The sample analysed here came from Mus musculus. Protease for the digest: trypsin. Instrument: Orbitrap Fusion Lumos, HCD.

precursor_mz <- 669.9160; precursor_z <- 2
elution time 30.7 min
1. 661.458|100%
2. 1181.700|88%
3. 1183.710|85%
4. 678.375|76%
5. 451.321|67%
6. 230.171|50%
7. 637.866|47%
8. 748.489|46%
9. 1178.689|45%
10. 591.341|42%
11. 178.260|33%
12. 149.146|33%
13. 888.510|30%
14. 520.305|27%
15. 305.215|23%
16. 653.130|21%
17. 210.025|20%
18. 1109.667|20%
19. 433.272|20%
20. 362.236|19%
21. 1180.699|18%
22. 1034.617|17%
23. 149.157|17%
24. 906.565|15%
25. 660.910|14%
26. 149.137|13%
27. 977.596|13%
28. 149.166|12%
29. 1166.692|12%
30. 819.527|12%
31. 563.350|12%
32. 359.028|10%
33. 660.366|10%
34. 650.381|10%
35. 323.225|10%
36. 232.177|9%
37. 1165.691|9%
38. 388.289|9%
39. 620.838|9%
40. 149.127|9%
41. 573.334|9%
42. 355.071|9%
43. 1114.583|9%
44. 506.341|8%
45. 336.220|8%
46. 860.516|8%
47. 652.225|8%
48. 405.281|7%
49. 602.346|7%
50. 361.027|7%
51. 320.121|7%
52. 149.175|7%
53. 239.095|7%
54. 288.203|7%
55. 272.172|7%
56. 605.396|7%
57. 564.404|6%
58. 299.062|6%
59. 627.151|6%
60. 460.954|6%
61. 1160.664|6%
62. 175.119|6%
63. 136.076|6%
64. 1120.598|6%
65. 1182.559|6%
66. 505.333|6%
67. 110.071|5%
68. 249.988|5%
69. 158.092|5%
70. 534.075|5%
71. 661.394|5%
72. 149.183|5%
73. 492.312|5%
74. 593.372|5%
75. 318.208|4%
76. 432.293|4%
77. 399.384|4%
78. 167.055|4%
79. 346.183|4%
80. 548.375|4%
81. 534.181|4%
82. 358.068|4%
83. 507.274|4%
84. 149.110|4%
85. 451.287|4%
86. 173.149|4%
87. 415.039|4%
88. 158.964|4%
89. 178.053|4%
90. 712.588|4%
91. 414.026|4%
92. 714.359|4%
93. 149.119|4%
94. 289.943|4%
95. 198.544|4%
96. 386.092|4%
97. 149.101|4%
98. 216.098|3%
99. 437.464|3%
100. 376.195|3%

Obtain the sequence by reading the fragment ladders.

With a charge of 2+, the precursor at m/z 669.9160 amounts to 1337.817 Da as a neutral molecule.

y series, read from the C-terminus, starting from water plus a proton (19.018):
y1 451.321: +432.303 = K(+304.21)
y2 564.404: +113.083 = L/I
y3 661.458: +97.054 = P
y4 748.489: +87.031 = S
y5 819.527: +71.038 = A
y6 906.565: +87.038 = S
y7 977.596: +71.031 = A
From the end of the y ladder to the whole peptide (MH+): 361.23 = G with the terminal +304.21

In the b series, reading runs from the N-terminus and begins at a proton (1.007):
b1 362.236: +361.229 = G with the terminal +304.21
b2 433.272: +71.036 = A
b3 520.305: +87.033 = S
b4 591.341: +71.036 = A
b5 678.375: +87.034 = S
b7 888.510: +210.135 = possibly L/I + P (order not shown)
Gap between the last b ion and the whole peptide (MH+, less water): 432.30 = K(+304.21)

With a calculated mass of 1337.816 Da, [+304.2071]-GASASPLK[+304.2071] is the matched peptide. Telling L from I takes more than these masses.

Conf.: near certain
Peak labels: 451.32 is y1, 564.40 is y2, 661.46 is y3, 748.49 is y4, 819.53 is y5, 906.57 is y6, 977.60 is y7, 362.24 is b1, 433.27 is b2, 520.31 is b3, 591.34 is b4, 678.38 is b5, 888.51 is b7, 573.33 is b4-H2O, 660.37 is b5-H2O, 405.28 is a2, 492.31 is a3, 563.35 is a4, 650.38 is a5, 860.52 is a7, 660.91 is p-H2O²⁺, 305.22 is cleaved tag